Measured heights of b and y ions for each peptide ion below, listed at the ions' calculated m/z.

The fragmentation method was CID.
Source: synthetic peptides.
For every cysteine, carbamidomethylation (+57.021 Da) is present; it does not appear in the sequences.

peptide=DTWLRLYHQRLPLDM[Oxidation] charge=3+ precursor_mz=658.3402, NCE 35
  217.082;2 (b2)
  281.080;9 (y2)
  393.219;2 (b6²⁺)
  394.164;3 (y3)
  403.161;2 (b3)
  491.217;18 (y4)
  513.263;8 (y8²⁺)
  516.245;2 (b4)
  543.280;17 (b8²⁺)
  594.795;24 (y9²⁺)
  604.301;8 (y5)
  607.309;12 (b9²⁺)
  651.337;3 (y10²⁺)
  672.346;5 (b5)
  685.360;22 (b10²⁺)
  729.388;8 (y11²⁺)
  741.902;45 (b11²⁺)
  760.402;9 (y6)
  785.430;19 (b6)
  785.930;19 (y12²⁺)
  790.428;6 (b12²⁺)
  846.970;54 (b13²⁺)
  878.969;33 (y13²⁺)
  888.461;18 (y7)
  904.484;100 (b14²⁺)
  929.493;1 (y14²⁺)
  948.494;12 (b7)
  1025.520;4 (y8)
  1085.553;3 (b8)
  1188.583;1 (y9)
  1213.611;1 (b9)

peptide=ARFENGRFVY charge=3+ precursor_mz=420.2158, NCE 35
  182.081;16 (y1)
  188.111;1 (b3²⁺)
  228.146;1 (b2)
  252.632;1 (b4²⁺)
  281.150;1 (y2)
  292.663;1 (y4²⁺)
  309.653;2 (b5²⁺)
  321.174;1 (y5²⁺)
  338.164;1 (b6²⁺)
  375.214;1 (b3)
  378.195;1 (y6²⁺)
  428.218;1 (y3)
  442.717;1 (y7²⁺)
  489.749;2 (b8²⁺)
  504.257;1 (b4)
  516.251;1 (y8²⁺)
  539.283;100 (b9²⁺)
  584.319;1 (y4)
  594.301;1 (y9²⁺)
  618.299;1 (b5)
  641.341;1 (y5)
  675.321;1 (b6)
  755.383;1 (y6)

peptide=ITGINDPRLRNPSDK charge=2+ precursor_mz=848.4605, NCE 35
  262.140;1 (y2)
  272.160;1 (b3)
  349.172;1 (y3)
  385.245;1 (b4)
  415.230;1 (y7²⁺)
  434.238;1 (b8²⁺)
  446.225;1 (y4)
  493.281;1 (y8²⁺)
  499.287;1 (b5)
  541.807;49 (y9²⁺)
  560.267;1 (y5)
  568.830;2 (b10²⁺)
  599.320;1 (y10²⁺)
  614.314;12 (b6)
  625.852;2 (b11²⁺)
  656.342;1 (y11²⁺)
  674.378;1 (b12²⁺)
  711.367;1 (b7)
  716.369;1 (y6)
  717.894;1 (b13²⁺)
  741.395;2 (y13²⁺)
  775.408;100 (b14²⁺)
  829.453;3 (y7)
  867.468;1 (b8)
  980.552;1 (b9)
  1082.607;20 (y9)
  1136.653;1 (b10)
  1197.633;1 (y10)
  1250.696;1 (b11)
  1347.749;1 (b12)
  1424.760;1 (y12)
  1549.808;1 (b14)

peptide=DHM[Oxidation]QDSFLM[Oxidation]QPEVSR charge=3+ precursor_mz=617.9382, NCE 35
  175.119;1 (y1)
  181.113;2 (y3²⁺)
  253.093;1 (b2)
  262.151;11 (y2)
  294.161;21 (y5²⁺)
  322.111;3 (b5²⁺)
  358.190;6 (y6²⁺)
  361.219;8 (y3)
  400.129;4 (b3)
  431.708;29 (y7²⁺)
  439.161;4 (b7²⁺)
  488.250;24 (y8²⁺)
  490.262;9 (y4)
  495.703;36 (b8²⁺)
  528.187;8 (b4)
  569.221;60 (b9²⁺)
  587.315;100 (y5)
  605.300;23 (y10²⁺)
  633.250;42 (b10²⁺)
  643.214;7 (b5)
  681.776;8 (b11²⁺)
  715.373;34 (y6)
  726.843;4 (y12²⁺)
  730.246;9 (b6)
  746.298;9 (b12²⁺)
  795.832;12 (b13²⁺)
  800.361;2 (y13²⁺)
  839.348;10 (b14²⁺)
  862.409;30 (y7)
  868.890;5 (y14²⁺)
  877.315;17 (b7)
  975.493;10 (y8)
  990.399;22 (b8)
  1137.434;7 (b9)
  1265.493;5 (b10)

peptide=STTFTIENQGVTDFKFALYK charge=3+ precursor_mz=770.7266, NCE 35
  290.135;1 (b3)
  310.176;1 (y2)
  321.186;1 (y5²⁺)
  385.234;1 (y6²⁺)
  423.260;1 (y3)
  437.203;3 (b4)
  458.768;4 (y7²⁺)
  494.297;1 (y4)
  516.282;4 (y8²⁺)
  538.251;3 (b5)
  566.805;5 (y9²⁺)
  616.340;7 (y10²⁺)
  641.366;4 (y5)
  644.850;9 (y11²⁺)
  651.335;5 (b6)
  708.880;7 (y12²⁺)
  765.901;1 (y13²⁺)
  780.377;2 (b7)
  830.422;89 (y14²⁺)
  835.407;1 (b15²⁺)
  886.965;57 (y15²⁺)
  894.420;1 (b8)
  908.941;1 (b16²⁺)
  916.529;2 (y7)
  937.488;100 (y16²⁺)
  944.460;1 (b17²⁺)
  1001.002;1 (b18²⁺)
  1011.023;60 (y17²⁺)
  1022.479;2 (b9)
  1031.556;1 (y8)
  1079.500;1 (b10)
  1082.533;1 (b19²⁺)
  1132.604;4 (y9)
  1178.569;1 (b11)
  1231.672;1 (y10)
  1279.616;1 (b12)
  1288.694;1 (y11)
  1394.643;1 (b13)
  1416.752;1 (y12)
  1530.795;1 (y13)

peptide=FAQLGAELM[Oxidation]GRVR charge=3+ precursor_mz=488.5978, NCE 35
  175.119;3 (y1)
  215.648;1 (y3²⁺)
  219.113;15 (b2)
  244.159;1 (y4²⁺)
  274.187;1 (y2)
  317.676;2 (y5²⁺)
  347.171;20 (b3)
  374.218;6 (y6²⁺)
  430.288;3 (y3)
  438.740;8 (y7²⁺)
  460.255;27 (b4)
  474.258;15 (y8²⁺)
  487.310;1 (y4)
  502.769;70 (y9²⁺)
  517.277;2 (b5)
  559.311;73 (y10²⁺)
  588.314;3 (b6)
  595.803;1 (b11²⁺)
  623.340;100 (y11²⁺)
  634.345;1 (y5)
  645.337;1 (b12²⁺)
  658.859;25 (y12²⁺)
  717.357;1 (b7)
  747.429;1 (y6)
  830.441;2 (b8)
  876.472;1 (y7)
  977.476;1 (b9)

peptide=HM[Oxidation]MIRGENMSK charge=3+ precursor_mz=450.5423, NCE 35
  143.054;1 (b2²⁺)
  147.113;8 (y1)
  234.145;9 (y2)
  240.118;1 (y4²⁺)
  285.102;8 (b2)
  333.150;5 (y6²⁺)
  343.167;10 (b5²⁺)
  365.185;6 (y3)
  371.678;2 (b6²⁺)
  411.200;6 (y7²⁺)
  416.142;7 (b3)
  436.199;28 (b7²⁺)
  467.742;4 (y8²⁺)
  479.228;9 (y4)
  493.221;28 (b8²⁺)
  529.226;47 (b4)
  533.263;56 (y9²⁺)
  558.741;34 (b9²⁺)
  602.257;69 (b10²⁺)
  606.780;100 (y10²⁺)
  665.292;26 (y6)
  685.327;1 (b5)
  742.349;1 (b6)
  821.393;1 (y7)
  871.391;1 (b7)
  934.477;1 (y8)
  985.434;1 (b8)
  1116.475;1 (b9)

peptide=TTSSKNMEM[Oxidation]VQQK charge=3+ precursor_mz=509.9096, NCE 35
  147.113;1 (y1)
  202.119;1 (y3²⁺)
  203.103;7 (b2)
  251.653;1 (y4²⁺)
  253.134;1 (b5²⁺)
  275.171;1 (y2)
  290.135;1 (b3)
  310.156;1 (b6²⁺)
  325.171;1 (y5²⁺)
  375.676;1 (b7²⁺)
  377.167;1 (b4)
  389.692;1 (y6²⁺)
  403.230;1 (y3)
  440.197;1 (b8²⁺)
  455.212;1 (y7²⁺)
  502.298;2 (y4)
  505.262;1 (b5)
  512.234;1 (y8²⁺)
  513.715;1 (b9²⁺)
  563.249;2 (b10²⁺)
  576.281;2 (y9²⁺)
  619.797;6 (y10²⁺)
  627.279;2 (b11²⁺)
  649.334;2 (y5)
  663.313;100 (y11²⁺)
  691.308;2 (b12²⁺)
  713.837;3 (y12²⁺)
  750.345;1 (b7)
  778.376;1 (y6)
  879.388;1 (b8)
  909.417;1 (y7)
  1023.460;1 (y8)
  1026.423;1 (b9)
  1125.491;1 (b10)

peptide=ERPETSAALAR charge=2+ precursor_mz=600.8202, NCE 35
  175.119;3 (y1)
  246.156;2 (y2)
  251.161;2 (y5²⁺)
  286.151;13 (b2)
  294.677;1 (y6²⁺)
  307.151;1 (b5²⁺)
  345.201;1 (y7²⁺)
  350.667;1 (b6²⁺)
  359.240;1 (y3)
  383.204;1 (b3)
  386.185;1 (b7²⁺)
  421.704;2 (b8²⁺)
  430.277;2 (y4)
  458.248;6 (y9²⁺)
  478.246;2 (b9²⁺)
  501.314;3 (y5)
  512.246;9 (b4)
  536.299;100 (y10²⁺)
  588.346;5 (y6)
  613.294;1 (b5)
  689.394;17 (y7)
  700.326;1 (b6)
  771.363;2 (b7)
  818.437;2 (y8)
  842.400;7 (b8)
  915.489;57 (y9)
  955.484;6 (b9)
  1026.521;10 (b10)
  1071.591;1 (y10)

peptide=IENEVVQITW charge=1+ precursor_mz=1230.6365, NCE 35
  357.177;1 (b3)
  419.229;1 (y3)
  486.219;2 (b4)
  547.287;6 (y4)
  585.288;7 (b5)
  646.356;4 (y5)
  684.356;9 (b6)
  745.424;1 (y6)
  812.415;27 (b7)
  874.467;1 (y7)
  925.499;100 (b8)
  988.510;2 (y8)
  1026.547;60 (b9)
  1117.552;1 (y9)

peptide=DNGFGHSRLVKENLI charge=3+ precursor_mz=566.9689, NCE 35
  230.077;7 (b2)
  245.186;2 (y2)
  287.099;6 (b3)
  358.143;1 (b7²⁺)
  358.221;1 (y6²⁺)
  359.229;1 (y3)
  414.763;1 (y7²⁺)
  434.167;3 (b4)
  436.194;6 (b8²⁺)
  488.271;2 (y4)
  491.188;25 (b5)
  492.736;8 (b9²⁺)
  492.814;8 (y8²⁺)
  536.330;19 (y9²⁺)
  542.270;8 (b10²⁺)
  604.859;15 (y10²⁺)
  606.318;2 (b11²⁺)
  616.366;4 (y5)
  628.247;4 (b6)
  633.370;44 (y11²⁺)
  670.839;6 (b12²⁺)
  706.904;23 (y12²⁺)
  715.279;5 (b7)
  715.435;5 (y6)
  727.860;9 (b13²⁺)
  735.415;100 (y13²⁺)
  784.402;39 (b14²⁺)
  792.436;2 (y14²⁺)
  828.519;2 (y7)
  871.381;1 (b8)
  984.465;1 (b9)
  984.620;1 (y8)
  1071.652;1 (y9)
  1083.533;2 (b10)
  1208.711;1 (y10)
  1211.628;1 (b11)
  1265.732;1 (y11)
  1340.671;1 (b12)

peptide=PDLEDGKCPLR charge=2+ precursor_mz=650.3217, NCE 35
  213.087;6 (b2)
  288.203;4 (y2)
  326.171;21 (b3)
  337.194;3 (y5²⁺)
  378.182;4 (b7²⁺)
  385.256;19 (y3)
  423.219;9 (y7²⁺)
  455.214;14 (b4)
  458.197;5 (b8²⁺)
  487.740;13 (y8²⁺)
  506.724;4 (b9²⁺)
  544.282;100 (y9²⁺)
  545.286;61 (y4)
  570.241;32 (b5)
  601.795;37 (y10²⁺)
  627.262;22 (b6)
  673.381;7 (y5)
  730.403;47 (y6)
  755.357;18 (b7)
  845.430;34 (y7)
  915.388;9 (b8)
  974.472;28 (y8)
  1012.440;2 (b9)
  1087.556;7 (y9)
  1125.525;18 (b10)
  1202.583;3 (y10)